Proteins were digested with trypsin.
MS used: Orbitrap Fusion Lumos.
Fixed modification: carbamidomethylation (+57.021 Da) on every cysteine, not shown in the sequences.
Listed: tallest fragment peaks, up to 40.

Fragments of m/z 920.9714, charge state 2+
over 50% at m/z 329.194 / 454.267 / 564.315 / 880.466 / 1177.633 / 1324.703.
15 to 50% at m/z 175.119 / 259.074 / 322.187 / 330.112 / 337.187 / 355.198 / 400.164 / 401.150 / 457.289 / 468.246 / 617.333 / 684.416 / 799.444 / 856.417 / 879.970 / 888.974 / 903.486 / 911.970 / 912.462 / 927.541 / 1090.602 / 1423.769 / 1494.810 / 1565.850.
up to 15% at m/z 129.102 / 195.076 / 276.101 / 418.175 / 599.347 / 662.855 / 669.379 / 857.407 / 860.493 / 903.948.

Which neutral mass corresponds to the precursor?
1839.928 Da, the result of (m/z minus 1.00728) times 2.

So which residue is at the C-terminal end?
R = arginine.

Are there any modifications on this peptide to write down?
Yes. Mods: oxidation on M2.

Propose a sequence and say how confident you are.
QM(+15.99)AAVFSYKDNIKPGR (near certain)

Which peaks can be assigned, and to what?
mz,ion
175.119,y1
329.194,y3
457.289,y4
684.416,y6
799.444,y7
927.541,y8
1090.602,y9
1177.633,y10
1324.703,y11
662.855,y11(2+)
1423.769,y12
1494.810,y13
1565.850,y14
276.101,b2
418.175,b4
259.074,b2-NH3
330.112,b3-NH3
400.164,b4-H2O
401.150,b4-NH3
888.974,precursor-CH4SO(2+)
911.970,precursor-H2O(2+)
912.462,precursor-NH3(2+)

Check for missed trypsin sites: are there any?
1, located after K9.

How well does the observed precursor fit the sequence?
m/z calculated: 920.9724. Resulting error: -1.0 ppm.